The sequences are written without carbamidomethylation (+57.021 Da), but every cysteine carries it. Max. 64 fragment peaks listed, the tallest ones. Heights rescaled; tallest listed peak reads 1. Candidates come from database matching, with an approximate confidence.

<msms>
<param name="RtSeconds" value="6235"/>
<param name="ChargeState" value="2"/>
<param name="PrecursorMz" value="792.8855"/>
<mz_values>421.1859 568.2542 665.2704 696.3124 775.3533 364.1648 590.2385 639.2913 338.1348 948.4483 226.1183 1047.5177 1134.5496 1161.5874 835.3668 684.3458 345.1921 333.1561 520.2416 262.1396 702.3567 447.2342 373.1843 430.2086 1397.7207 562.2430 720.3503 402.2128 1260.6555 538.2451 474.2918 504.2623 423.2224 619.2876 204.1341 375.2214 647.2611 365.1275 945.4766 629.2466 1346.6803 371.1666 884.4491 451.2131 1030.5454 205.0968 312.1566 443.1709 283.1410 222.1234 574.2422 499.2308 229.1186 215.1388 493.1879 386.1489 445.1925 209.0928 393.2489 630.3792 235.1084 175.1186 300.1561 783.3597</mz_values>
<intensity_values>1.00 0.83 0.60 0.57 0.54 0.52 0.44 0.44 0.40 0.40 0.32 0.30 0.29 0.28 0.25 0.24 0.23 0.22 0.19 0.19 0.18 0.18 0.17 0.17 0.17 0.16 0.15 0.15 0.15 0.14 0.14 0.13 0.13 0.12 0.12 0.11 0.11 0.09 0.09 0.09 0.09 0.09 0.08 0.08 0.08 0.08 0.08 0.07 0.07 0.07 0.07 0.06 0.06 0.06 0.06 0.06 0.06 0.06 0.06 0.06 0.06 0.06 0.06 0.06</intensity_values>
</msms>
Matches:
  (pyro)-QPELSVLDTDLEDK | high
Formula: C68H109N15O28
Precursor error: -0.1 ppm
Intensity explained: 23%
Observed mass: 1583.756 Da
Residues the ladder does not order: Q1-P2, L11-E12, D13-K14
Fragment annotation: 338.1348: b3 | 948.4483: y8 | 1047.5177: y9 | 1134.5496: y10 | 835.3668: y7 | 520.2416: b5-H2O | 262.1396: y2 | 720.3503: y6 | 538.2451: b5 | 504.2623: y4 | 423.2224: a4 | 619.2876: y5 | 451.2131: b4 | 445.1925: int(LDTD) | 209.0928: b2
Looks chimeric with: FGQYIDALAHVMNTGQGVVLDK (3+, m/z 792.74): 205.0968: b2 | 333.1561: b3 | 375.2214: y3 | 474.2918: y4 | 630.3792: y6 | 1030.5454: y10 | 1161.5874: y11 | 1260.6555: y12 | 1397.7207: y13

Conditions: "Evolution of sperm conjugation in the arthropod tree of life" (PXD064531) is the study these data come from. Conditions of this sample: organism: Cuerna striata; material: spermatostyles (pooled from several males); extract: SDS-PAGE gel slice, in-gel tryptic digest; fraction: gel slice 2. Digested with trypsin. The instrument in this experiment was Orbitrap Fusion Lumos.